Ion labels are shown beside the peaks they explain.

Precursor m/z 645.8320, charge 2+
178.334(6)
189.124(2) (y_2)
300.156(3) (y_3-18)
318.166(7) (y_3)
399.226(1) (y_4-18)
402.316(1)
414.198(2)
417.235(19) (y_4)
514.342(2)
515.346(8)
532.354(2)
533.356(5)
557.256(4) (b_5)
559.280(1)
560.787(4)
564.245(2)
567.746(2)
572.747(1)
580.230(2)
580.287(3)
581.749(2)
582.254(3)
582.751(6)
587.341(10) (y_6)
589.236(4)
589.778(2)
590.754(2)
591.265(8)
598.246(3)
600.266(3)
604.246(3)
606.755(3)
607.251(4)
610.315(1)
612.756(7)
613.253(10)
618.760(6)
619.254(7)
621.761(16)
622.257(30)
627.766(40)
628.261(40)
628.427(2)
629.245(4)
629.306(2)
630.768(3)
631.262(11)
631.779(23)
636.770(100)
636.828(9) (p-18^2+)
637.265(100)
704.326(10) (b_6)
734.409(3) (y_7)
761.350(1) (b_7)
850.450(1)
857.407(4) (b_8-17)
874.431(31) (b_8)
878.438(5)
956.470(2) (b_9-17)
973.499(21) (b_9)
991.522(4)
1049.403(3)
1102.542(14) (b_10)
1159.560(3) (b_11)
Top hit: VLNDDFGLVEGL (0.99)
Mods: none; Precursor mass error: -0.7 ppm; Explained intensity: 22%; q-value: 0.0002; Observed mass: 1289.649 Da

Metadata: Species: Staphylococcus aureus. Recorded for this sample: strain: USA300 JE2; material: cells; medium: tryptic soy agar with 100 mM MgCl2; time: 24 h growth; extract: streptavidin enrichment of probe-labelled proteins. Peptides were generated by digestion with trypsin. Instrument used: LTQ Orbitrap. Fragmentation used: CID.